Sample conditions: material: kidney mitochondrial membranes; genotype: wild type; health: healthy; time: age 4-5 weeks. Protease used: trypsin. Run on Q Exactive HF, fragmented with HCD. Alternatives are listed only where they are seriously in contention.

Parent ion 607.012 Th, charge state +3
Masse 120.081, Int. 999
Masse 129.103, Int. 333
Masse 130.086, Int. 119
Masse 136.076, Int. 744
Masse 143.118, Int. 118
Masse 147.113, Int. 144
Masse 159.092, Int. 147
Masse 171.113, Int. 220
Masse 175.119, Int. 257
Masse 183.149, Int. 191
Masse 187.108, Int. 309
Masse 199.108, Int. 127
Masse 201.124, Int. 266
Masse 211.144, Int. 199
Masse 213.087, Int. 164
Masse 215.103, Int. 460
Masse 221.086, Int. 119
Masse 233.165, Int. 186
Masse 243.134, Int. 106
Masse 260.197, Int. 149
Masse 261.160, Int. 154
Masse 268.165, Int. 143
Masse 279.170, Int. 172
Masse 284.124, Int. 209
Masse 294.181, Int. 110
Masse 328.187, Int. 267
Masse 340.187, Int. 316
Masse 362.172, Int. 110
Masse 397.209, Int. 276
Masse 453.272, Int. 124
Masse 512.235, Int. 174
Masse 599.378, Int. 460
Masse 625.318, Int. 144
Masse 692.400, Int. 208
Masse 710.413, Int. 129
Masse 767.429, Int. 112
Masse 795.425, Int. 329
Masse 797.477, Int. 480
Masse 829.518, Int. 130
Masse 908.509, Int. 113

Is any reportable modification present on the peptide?
None to report.

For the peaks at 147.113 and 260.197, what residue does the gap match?
A gap of 113.084 fits leucine or isoleucine (L/I), residue mass 113.084.

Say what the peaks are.
y1 +K 147.113, y2 +L 260.197, y5 +PLE 599.378, y7 +PT 797.477, b2 +LP 211.144, b3 +G 268.165, b6 +LED 625.318, b8 +LG 795.425, y1-H2O 129.103, y1-NH3 130.086, y8-NH3 908.509, y14-H2O++ 767.429, a2 183.149, int. PLE 340.187, int. PGLE 397.209, int. PLEL 453.272, int. PGLED 512.235

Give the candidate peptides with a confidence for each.
LPGLEDLGVQPTPLELK (confidence 99%)

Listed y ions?
y1, y2, y5 and y7.

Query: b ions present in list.
b2, b3, b6 and b8.

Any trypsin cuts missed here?
None.